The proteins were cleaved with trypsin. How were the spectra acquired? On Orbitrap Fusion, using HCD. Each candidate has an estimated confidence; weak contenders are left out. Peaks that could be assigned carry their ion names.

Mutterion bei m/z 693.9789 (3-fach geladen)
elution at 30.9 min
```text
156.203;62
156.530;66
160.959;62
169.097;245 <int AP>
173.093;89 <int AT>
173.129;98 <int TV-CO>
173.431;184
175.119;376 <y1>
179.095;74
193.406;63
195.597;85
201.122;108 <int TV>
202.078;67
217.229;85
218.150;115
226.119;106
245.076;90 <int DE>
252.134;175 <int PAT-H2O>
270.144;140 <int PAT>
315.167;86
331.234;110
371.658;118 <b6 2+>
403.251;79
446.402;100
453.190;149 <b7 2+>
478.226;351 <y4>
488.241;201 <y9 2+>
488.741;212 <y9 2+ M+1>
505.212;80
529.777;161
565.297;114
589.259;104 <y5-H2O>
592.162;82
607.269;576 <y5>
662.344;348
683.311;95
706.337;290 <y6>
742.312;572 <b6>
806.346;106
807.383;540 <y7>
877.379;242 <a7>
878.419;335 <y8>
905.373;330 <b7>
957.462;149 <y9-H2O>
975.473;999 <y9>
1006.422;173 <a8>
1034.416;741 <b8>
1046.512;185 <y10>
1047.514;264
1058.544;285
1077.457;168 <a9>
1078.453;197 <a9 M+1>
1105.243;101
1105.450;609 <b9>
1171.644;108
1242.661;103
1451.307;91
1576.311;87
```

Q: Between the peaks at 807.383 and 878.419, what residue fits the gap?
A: Gap of 71.036 observed, consistent with residue mass 71.037 for alanine (A).

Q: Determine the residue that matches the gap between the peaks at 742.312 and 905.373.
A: The interval measures 163.061 and matches tyrosine (Y), residue mass 163.063.

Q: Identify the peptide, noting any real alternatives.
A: [Acetyl]-ADERNNYEAPATVESTDR (confidence 0.99)

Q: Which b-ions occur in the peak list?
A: b6, b7, b8 and b9.

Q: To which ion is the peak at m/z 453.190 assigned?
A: mz=453.190; ion=b7 2+; description=the first 7 residues (ADERNNY), charge 2+

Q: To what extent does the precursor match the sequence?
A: Theoretical m/z = 693.9786, thus error = +0.4 ppm.